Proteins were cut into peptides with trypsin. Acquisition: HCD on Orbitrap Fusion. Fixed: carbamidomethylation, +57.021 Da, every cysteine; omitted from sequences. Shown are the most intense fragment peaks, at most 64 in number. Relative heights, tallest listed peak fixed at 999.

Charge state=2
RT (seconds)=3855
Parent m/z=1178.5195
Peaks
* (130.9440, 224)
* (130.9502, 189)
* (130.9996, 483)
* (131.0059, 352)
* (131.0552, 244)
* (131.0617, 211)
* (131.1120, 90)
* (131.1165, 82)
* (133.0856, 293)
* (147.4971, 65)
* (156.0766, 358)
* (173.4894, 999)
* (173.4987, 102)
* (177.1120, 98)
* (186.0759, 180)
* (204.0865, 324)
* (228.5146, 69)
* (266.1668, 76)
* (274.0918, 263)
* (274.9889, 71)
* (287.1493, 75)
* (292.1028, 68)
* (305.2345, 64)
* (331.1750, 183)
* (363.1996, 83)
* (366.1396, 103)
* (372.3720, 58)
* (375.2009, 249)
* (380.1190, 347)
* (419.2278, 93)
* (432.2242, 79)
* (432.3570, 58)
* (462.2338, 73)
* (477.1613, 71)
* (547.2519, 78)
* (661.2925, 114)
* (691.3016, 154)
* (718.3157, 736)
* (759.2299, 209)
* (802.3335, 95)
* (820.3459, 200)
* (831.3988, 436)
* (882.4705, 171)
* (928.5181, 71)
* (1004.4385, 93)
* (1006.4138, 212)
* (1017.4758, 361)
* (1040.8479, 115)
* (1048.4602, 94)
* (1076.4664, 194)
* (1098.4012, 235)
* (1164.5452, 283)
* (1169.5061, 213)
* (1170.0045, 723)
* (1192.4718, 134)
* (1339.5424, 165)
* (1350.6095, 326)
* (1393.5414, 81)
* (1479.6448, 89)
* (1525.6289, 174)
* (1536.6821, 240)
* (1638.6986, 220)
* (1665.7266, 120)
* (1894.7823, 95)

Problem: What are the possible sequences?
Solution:
  GFGSLNDEGEGEFWLGNDYLH (confident, 99%)

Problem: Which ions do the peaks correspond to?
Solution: 156.0766 = y1+ | 432.2242 = y3+ | 547.2519 = y4+ | 661.2925 = y5+ | 718.3157 = y6+ | 831.3988 = y7+ | 1017.4758 = y8+ | 1164.5452 = y9+ | 1350.6095 = y11+ | 1479.6448 = y12+ | 1536.6821 = y13+ | 1665.7266 = y14+ | 1894.7823 = y16+ | 1004.4385 = y17++ | 1076.4664 = y19++ | 462.2338 = b5+ | 691.3016 = b7+ | 820.3459 = b8+ | 1006.4138 = b10+ | 1192.4718 = b12+ | 1339.5424 = b13+ | 1525.6289 = b14+ | 1638.6986 = b15+ | 802.3335 = b8-H2O+ | 1169.5061 = precursor-H2O++ | 1170.0045 = precursor-NH3++

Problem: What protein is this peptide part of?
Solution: Fibrinogen alpha chain (FGA, P02671), residues 695 to 715.

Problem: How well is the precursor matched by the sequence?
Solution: A theoretical m/z of 1178.5113 puts the error at +7.0 ppm.